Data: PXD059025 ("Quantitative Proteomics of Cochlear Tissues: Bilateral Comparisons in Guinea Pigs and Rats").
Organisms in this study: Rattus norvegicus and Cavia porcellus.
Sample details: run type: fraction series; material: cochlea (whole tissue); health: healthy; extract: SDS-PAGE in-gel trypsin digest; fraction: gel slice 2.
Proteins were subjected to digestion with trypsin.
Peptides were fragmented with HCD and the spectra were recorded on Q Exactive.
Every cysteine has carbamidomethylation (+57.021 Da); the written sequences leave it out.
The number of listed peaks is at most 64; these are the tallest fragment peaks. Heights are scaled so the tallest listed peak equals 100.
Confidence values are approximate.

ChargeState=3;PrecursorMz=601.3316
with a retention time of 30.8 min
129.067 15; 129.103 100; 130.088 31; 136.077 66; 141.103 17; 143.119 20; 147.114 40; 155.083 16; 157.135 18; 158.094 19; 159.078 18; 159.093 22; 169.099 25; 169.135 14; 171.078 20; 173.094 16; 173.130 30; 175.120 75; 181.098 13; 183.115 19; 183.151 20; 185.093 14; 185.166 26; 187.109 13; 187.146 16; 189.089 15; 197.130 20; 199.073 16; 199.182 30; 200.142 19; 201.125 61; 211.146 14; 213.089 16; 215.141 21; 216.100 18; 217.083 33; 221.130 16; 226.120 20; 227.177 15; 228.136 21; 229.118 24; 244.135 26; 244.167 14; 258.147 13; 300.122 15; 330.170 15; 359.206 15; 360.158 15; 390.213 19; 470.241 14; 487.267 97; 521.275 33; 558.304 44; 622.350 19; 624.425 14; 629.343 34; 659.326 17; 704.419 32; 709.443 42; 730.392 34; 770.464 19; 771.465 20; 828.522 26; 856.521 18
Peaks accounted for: 175.120 y1 | 390.213 y4 | 487.267 y5 | 244.135 y5^2 | 558.304 y6 | 629.343 y7 | 730.392 y8 | 709.443 b7 | 856.521 b8 | 158.094 y1-17 | 470.241 y5-17 | 828.522 a8 | 216.100 internal GSA | 226.120 internal APG
Top candidate: VRLPSVGFSETAAPGSAR - 0.90
Calculated monoisotopic mass: 1800.9482 Da
Mass error: +13.7 ppm
Cleavages seen: 8 of 17
Source protein: Periaxin (Prx, Q63425)
Precursor neutral mass: 1800.973 Da
Order not shown by the fragments: V1-G7, S9-E10, G15-A17